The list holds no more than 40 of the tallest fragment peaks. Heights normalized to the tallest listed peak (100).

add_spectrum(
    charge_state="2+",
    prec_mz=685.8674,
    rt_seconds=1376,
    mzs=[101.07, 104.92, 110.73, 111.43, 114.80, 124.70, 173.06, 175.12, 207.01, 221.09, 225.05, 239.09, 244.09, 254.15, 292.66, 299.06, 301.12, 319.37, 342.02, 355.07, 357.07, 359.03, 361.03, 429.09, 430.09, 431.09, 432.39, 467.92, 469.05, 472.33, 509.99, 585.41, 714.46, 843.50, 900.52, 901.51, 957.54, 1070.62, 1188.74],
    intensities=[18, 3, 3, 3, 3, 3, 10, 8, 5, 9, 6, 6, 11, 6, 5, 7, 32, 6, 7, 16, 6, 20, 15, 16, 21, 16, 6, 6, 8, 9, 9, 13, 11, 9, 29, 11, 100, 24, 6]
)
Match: GDQLGGEELALLR
Probability correct: 0.99
Mods: none; Share of listed intensity explained: 55%; Protein match: Tumor necrosis factor alpha-induced protein 8-like protein 1 (TNFAIP8L1, Q8WVP5); Location: 76-88; Species: Homo sapiens; Measured neutral mass: 1369.720 Da; Order not fixed by the main ion series: G1-D2, A10-L12
Assignments:
m/z 957.54: y9
m/z 301.12: b3
m/z 900.52: y8
m/z 1070.62: y10
m/z 101.07: imm(Q)
m/z 585.41: y5
m/z 244.09: internal-DQ
m/z 714.46: y6
m/z 173.06: b2
m/z 843.50: y7
m/z 472.33: y4
m/z 175.12: y1

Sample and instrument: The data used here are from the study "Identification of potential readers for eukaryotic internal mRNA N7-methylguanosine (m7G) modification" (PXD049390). Organism(s): Homo sapiens. enzyme=trypsin. The measurements were made on Orbitrap Fusion Lumos.